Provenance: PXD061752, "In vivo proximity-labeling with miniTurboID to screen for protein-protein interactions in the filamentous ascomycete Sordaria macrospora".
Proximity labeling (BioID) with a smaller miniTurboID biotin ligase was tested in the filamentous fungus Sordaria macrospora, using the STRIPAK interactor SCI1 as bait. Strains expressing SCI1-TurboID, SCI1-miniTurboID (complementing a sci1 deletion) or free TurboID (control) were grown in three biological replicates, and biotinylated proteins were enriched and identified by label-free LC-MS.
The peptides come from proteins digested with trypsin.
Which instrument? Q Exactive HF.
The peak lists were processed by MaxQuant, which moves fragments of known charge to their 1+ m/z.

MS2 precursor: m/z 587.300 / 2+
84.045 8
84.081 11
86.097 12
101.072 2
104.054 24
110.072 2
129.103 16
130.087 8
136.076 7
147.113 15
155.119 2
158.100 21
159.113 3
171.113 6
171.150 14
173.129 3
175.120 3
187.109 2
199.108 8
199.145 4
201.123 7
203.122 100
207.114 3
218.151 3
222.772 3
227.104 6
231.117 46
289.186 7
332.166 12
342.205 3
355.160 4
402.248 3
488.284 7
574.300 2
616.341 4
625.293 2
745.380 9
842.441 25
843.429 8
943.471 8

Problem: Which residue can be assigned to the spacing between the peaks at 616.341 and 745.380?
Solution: That is a gap of 129.039, so it matches glutamate (E) (residue mass 129.043).

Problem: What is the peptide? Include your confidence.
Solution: MVTPEQAQAAK
Assignment confidence: secure, 99%
Alternatives: none

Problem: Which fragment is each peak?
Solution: 203.122 -> a2; 231.117 -> b2; 842.441 -> y8; 104.054 -> immonium M; 129.103 -> y1-H2O; 147.113 -> y1; 332.166 -> b3; 84.081 -> immonium K-NH3; 745.380 -> y7; 943.471 -> y9; 199.108 -> int. TP; 130.087 -> y1-NH3; 84.045 -> immonium E-H2O; 201.123 -> y2-NH3; 289.186 -> y3; 488.284 -> y5; 171.113 -> int. TP-CO; 227.104 -> int. PE; 355.160 -> int. PEQ; 616.341 -> y6; 218.151 -> y2; 101.072 -> immonium Q; 625.293 -> int. PEQAQA

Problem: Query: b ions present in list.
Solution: b2 and b3.

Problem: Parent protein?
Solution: RRM domain-containing protein (SMACR_04425, A0A8S8ZS41), residues 122 to 132.

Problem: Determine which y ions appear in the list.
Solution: y1, y2, y3, y5, y6, y7, y8 and y9.